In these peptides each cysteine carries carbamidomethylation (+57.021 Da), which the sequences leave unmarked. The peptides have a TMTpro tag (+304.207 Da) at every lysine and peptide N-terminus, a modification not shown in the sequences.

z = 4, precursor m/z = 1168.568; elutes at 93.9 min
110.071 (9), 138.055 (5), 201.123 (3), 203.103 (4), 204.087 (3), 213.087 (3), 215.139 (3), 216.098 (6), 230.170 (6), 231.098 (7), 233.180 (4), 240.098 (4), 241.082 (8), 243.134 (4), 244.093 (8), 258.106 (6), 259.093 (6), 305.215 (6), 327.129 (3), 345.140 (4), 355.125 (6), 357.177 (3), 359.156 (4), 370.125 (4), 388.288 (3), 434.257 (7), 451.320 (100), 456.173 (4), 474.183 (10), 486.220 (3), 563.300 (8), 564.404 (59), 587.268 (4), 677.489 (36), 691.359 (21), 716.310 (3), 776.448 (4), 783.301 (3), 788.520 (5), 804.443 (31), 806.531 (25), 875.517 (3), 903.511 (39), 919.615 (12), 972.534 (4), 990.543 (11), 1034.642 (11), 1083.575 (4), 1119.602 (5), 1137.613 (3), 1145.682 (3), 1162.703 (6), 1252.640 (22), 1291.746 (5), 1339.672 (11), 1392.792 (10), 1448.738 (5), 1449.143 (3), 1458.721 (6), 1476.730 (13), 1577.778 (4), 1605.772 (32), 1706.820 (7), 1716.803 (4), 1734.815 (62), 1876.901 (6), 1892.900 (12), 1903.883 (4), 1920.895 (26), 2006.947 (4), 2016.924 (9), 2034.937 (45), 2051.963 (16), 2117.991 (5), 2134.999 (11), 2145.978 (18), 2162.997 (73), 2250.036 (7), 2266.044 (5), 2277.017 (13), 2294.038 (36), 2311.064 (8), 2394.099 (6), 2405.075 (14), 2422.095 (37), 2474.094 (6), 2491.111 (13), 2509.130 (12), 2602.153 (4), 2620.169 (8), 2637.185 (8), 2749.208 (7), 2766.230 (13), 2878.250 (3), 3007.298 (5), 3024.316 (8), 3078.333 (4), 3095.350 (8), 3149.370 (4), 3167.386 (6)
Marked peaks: {"y1 +K": 451.32, "y2 +I": 564.40, "y3 +L": 677.49, "y4 +E": 806.53, "y5 +L": 919.62, "y6 +D": 1034.64, "y7 +Q": 1162.70, "y8 +E": 1291.75, "y9 +T": 1392.79, "b1 +E": 434.26, "b2 +E": 563.30, "b3 +Q": 691.36, "b4 +L": 804.44, "b5 +V": 903.51, "b6 +S": 990.54, "b7 +F": 1137.61, "b8 +D": 1252.64, "b9 +S": 1339.67, "b10 +H": 1476.73, "b11 +E": 1605.77, "b12 +E": 1734.82, "b13 +W": 1920.90, "b14 +N": 2034.94, "b15 +Q": 2163.00, "b16 +M": 2294.04, "b17 +Q": 2422.10, "b18 +S": 2509.13, "b19 +Q": 2637.19, "b20 +E": 2766.23, "b22 +EE": 3024.32, "b23 +A": 3095.35, "y4-H2O": 788.52, "y7-NH3": 1145.68, "b6-H2O": 972.53, "b7-H2O": 1119.60, "b10-H2O": 1458.72, "b12-H2O": 1716.80, "b13-NH3": 1903.88, "b14-H2O": 2016.92, "b15-NH3": 2145.98, "b16-NH3": 2277.02, "b17-NH3": 2405.08, "b18-H2O": 2491.11, "b19-NH3": 2620.17, "b20-NH3": 2749.21, "b21-NH3": 2878.25, "b22-NH3": 3007.30, "b23-NH3": 3078.33, "b24-NH3": 3149.37, "a4": 776.45, "a5": 875.52, "a10": 1448.74, "a11": 1577.78, "a12": 1706.82, "a13": 1892.90, "a14": 2006.95, "a15": 2135.00, "a16": 2266.04, "a17": 2394.10, "internal-TE-CO": 203.10, "internal-TE-H2O": 213.09, "internal-IT": 215.14, "internal-QS": 216.10, "internal-TE": 231.10, "internal-EQ-H2O": 240.10, "internal-EE-H2O": 241.08, "internal-LE": 243.13, "internal-QD": 244.09, "internal-EQ": 258.11, "internal-EE": 259.09, "internal-SQE-H2O": 327.13, "internal-SQE": 345.14, "internal-QDL": 357.18, "internal-TEQ": 359.16, "internal-SQEE": 474.18, "internal-EQDL": 486.22, "imm H": 110.07, "whole tag": 305.22}
Rank 1: EEQLVSFDSHEEWNQMQSQEEEAAITEQDLELIK - 99%
Modifications: only the fixed ones
Chemical formula: C189[13C]14H314N46[15N]4O73S
Intensity explained: 90%
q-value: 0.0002
From protein: Syntaxin-12 (Stx12, G3V7P1)
Location: 149-182
Species: Rattus norvegicus
Measured neutral mass: 4670.243 Da

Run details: The biological material was derived from Rattus norvegicus. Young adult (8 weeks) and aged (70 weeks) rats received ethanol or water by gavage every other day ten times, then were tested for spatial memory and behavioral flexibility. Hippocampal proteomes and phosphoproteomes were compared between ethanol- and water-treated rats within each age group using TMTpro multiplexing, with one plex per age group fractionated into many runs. Sample details: material: hippocampus; time: aged (70 weeks old at start); tmt mix: ethanol gavage and water gavage rats; fraction: 8. Cleaved with trypsin. These spectra were measured on Q Exactive HF.